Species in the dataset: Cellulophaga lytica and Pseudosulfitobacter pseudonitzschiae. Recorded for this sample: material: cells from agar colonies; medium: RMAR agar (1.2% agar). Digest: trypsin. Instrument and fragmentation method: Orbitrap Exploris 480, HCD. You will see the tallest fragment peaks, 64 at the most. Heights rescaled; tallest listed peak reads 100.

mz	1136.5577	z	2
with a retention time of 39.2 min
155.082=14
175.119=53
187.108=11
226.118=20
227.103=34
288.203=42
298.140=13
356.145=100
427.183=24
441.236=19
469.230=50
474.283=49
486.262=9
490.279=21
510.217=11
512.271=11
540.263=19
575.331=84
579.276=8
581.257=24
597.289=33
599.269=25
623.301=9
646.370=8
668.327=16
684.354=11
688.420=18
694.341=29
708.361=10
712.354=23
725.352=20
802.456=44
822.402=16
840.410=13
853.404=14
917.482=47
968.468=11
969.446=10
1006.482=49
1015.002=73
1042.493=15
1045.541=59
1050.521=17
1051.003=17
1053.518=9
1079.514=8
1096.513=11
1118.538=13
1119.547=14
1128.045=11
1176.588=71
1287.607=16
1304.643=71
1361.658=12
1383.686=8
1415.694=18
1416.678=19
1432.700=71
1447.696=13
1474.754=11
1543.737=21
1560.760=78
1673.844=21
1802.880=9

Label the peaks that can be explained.
155.082 b2-18, 175.119 y1, 226.118 b3-18, 227.103 PE internal, 288.203 y2, 298.140 APE internal, 356.145 PEE internal, 427.183 APEE internal, 469.230 PEEI internal, 474.283 y3, 575.331 y4, 581.257 b6-18, 597.289 PEEIQ internal, 599.269 b6, 684.354 a7, 688.420 y5, 694.341 b7-18, 712.354 b7, 725.352 PEEIQQ internal, 802.456 y6, 822.402 b8-18, 840.410 b8, 917.482 y7, 968.468 b9, 1006.482 y16-17(2+), 1015.002 y16(2+), 1045.541 y8, 1050.521 y17(2+), 1128.045 prec-17(2+), 1176.588 y9, 1287.607 y10-17, 1304.643 y10, 1432.700 y11, 1543.737 y12-17, 1560.760 y12, 1673.844 y13, 1802.880 y14

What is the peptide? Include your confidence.
ATAPEEIQQQMQDNITWIR, very high

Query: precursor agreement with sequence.
Against the calculated m/z of 1136.5550, the error is +2.4 ppm.

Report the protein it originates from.
Urocanate hydratase (hutU, F0RD00, Cellulophaga lytica), residues 471 to 489.

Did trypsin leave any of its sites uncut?
The peptide contains none.